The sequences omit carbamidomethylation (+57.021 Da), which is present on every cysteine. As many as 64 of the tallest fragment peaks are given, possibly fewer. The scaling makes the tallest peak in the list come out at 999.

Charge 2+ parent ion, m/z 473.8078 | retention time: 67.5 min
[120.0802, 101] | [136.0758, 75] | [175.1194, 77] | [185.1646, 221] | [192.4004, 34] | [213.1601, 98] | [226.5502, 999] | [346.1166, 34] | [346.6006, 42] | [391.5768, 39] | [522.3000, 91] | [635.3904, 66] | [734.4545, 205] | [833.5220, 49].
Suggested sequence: LVVLYALR
ID confidence: very strong
PTMs: none
Chemical formula: C46H79N11O10
Error: -0.1 ppm
Matched intensity: 41%
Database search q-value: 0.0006
Observed mass: 945.601 Da
Stretches of unproven order: Y5-L7
Explained peaks:
136.0758 → Y immonium
175.1194 → y1
185.1646 → a2
213.1601 → b2
522.3000 → y4
635.3904 → y5
734.4545 → y6
833.5220 → y7

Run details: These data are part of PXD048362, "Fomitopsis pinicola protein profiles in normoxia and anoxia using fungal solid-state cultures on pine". Biological source: Fomitopsis pinicola. For digestion, trypsin was used. Note that the instrument was Orbitrap Exploris 480.